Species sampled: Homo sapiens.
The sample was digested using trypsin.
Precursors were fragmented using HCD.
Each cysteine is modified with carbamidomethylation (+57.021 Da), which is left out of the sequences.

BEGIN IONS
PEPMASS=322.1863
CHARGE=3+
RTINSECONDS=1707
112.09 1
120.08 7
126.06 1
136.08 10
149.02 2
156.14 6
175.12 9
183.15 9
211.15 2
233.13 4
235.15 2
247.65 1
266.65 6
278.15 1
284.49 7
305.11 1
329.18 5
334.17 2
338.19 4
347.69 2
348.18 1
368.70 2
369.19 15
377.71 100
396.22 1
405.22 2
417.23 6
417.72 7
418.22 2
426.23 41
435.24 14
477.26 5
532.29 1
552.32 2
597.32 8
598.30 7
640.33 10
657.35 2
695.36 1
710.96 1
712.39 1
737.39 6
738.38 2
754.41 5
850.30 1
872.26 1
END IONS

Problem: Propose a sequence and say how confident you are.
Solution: LPPYRYR - secure

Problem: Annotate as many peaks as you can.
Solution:
- y1, 175.12
- y2, 338.19
- y3^2+, 247.65
- y4, 657.35
- y4^2+, 329.18
- y5, 754.41
- y5^2+, 377.71
- y6^2+, 426.23
- y6^3+, 284.49
- b2, 211.15
- y3-NH3, 477.26
- y4-NH3, 640.33
- y5-NH3^2+, 369.19
- y6-NH3^2+, 417.72
- a2, 183.15
- int PYR, 417.23
- R-NH3 immonium, 112.09
- Y immonium, 136.08